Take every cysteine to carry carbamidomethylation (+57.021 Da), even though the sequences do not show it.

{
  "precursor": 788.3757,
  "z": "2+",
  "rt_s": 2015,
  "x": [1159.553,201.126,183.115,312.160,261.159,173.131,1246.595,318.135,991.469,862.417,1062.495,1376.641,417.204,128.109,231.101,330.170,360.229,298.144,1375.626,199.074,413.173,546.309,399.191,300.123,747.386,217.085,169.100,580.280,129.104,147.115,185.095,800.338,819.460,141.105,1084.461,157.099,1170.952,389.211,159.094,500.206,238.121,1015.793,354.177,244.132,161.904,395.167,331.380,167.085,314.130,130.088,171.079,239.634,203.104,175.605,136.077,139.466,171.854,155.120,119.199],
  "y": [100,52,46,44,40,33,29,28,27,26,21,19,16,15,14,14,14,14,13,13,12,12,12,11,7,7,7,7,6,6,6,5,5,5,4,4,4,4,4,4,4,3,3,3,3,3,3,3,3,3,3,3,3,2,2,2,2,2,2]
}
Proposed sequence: VTESPAEDSNWVNK
Confidence: 99%
Molecular formula: C67H102N18O26; Calculated mass: 1574.7213 Da; Precursor error: +9.9 ppm; Neutral mass: 1574.737 Da
Peaks accounted for: y1-H2O+ = 129.104, y1-NH3+ = 130.088, internal PA-CO = 141.105, y1+ = 147.115, internal SP-CO = 157.099, immonium W = 159.094, internal SP-H2O = 167.085, internal PA = 169.100, a2+ = 173.131, b2-H2O+ = 183.115, internal SP = 185.095, internal ES-H2O = 199.074, b2+ = 201.126, internal TE-CO = 203.104, internal ES = 217.085, internal TE = 231.101, y2-NH3+ = 244.132, y2+ = 261.159, internal PAE = 298.144, internal TES-H2O = 300.123, b3-H2O+ = 312.160, internal TES = 318.135, b3+ = 330.170, y3+ = 360.229, a4+ = 389.211, b4-H2O+ = 399.191, internal PAED = 413.173, b4+ = 417.204, internal PAEDS = 500.206, y4+ = 546.309, y10++ = 580.280, y6+ = 747.386, y7+ = 862.417, y8+ = 991.469, y9+ = 1062.495, y10+ = 1159.553, y11+ = 1246.595, y12+ = 1375.626

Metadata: Sample source (organism): Homo sapiens. Fragment ions were generated by HCD.